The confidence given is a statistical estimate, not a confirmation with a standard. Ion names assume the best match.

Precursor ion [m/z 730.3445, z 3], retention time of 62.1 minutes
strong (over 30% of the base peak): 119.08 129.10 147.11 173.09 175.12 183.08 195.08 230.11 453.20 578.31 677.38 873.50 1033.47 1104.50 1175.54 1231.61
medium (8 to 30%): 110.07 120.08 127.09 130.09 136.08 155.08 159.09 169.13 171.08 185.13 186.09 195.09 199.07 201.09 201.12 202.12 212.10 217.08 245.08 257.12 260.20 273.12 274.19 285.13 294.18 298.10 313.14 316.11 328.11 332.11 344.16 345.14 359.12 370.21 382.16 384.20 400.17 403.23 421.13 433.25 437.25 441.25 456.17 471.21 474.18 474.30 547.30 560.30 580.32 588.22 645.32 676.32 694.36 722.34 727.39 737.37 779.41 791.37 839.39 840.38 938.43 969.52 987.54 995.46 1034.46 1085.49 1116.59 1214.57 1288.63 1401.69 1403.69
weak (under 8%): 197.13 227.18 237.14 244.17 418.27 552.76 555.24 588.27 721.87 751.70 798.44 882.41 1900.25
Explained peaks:
ion	m/z
a2	173.09
y10	1104.50
y1	175.12
y11	1175.54
b2-H2O	183.08
y9	1033.47
b3	316.11
y7	839.39
b2	201.09
y12	1288.63
y2	274.19
b3-H2O	298.10
immonium H	110.07
y3	403.23
y3^2	202.12
y6	676.32
int SGQ	273.12
int GQAL	370.21
immonium Y	136.08
int SGQA	344.16
int DES	332.11
int GQA	257.12
y10^2	552.76
y11^2	588.27
Possible sequences: {"[+42.0106]-SADESGQALLAAGHYASDEVR": "99%"}
Calculated monoisotopic mass: 2188.0033 Da | Share of listed intensity explained: 26% | Protein match: Spectrin alpha chain, non-erythrocytic 1 (SPTAN1, Q13813) | Organism: Homo sapiens | Measured neutral mass: 2188.012 Da | Order not fixed by the main ion series: S1-A2, E4-L9, G13-H14, A16-D18

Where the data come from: The origin of the sample is Homo sapiens. Sample details: clinical group: histologically normal; time: adult; material: spinal cord; extract: SDS-PAGE gel protein fractionation; method: gel fractionation, LTQ Orbitrap Elite; fraction: 06. The proteins were cleaved with trypsin. The data were collected using HCD fragmentation.